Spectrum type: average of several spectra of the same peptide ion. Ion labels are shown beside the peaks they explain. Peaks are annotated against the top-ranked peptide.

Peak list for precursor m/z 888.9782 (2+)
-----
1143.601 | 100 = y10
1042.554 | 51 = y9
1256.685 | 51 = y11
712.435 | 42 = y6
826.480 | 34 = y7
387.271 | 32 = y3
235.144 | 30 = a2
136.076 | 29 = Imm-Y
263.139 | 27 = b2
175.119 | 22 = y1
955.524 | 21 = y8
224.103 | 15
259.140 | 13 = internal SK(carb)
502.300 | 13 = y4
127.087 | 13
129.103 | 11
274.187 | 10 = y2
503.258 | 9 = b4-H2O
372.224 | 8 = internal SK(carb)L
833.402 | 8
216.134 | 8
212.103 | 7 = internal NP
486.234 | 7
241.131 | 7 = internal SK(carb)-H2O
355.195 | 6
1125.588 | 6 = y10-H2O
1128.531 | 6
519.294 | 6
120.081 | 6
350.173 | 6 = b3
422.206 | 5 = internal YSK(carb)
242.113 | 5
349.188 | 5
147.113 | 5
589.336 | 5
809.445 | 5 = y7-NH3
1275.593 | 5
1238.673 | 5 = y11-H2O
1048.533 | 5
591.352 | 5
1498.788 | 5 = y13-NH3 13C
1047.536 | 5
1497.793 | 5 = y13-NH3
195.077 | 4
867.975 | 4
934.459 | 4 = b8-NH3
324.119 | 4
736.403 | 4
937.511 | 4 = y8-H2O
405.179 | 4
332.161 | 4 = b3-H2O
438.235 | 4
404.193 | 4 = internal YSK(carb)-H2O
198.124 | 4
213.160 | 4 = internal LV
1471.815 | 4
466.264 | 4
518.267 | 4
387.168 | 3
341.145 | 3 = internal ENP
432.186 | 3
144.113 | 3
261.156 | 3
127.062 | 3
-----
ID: VYSK(carb)LTSENPIDLVR (confidence 99%)
Formula: C78H129N21O26
Intensity explained: 76%
Bonds covered: 12 of 14
From protein: Fructose-bisphosphate aldolase class 1 (fbaB, P0A991)
Taxon: Escherichia coli
Residues whose order the peaks leave open: V1-Y2, P10-I11

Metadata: The origin of the sample is Escherichia coli. For these spectra the fragmentation method was HCD.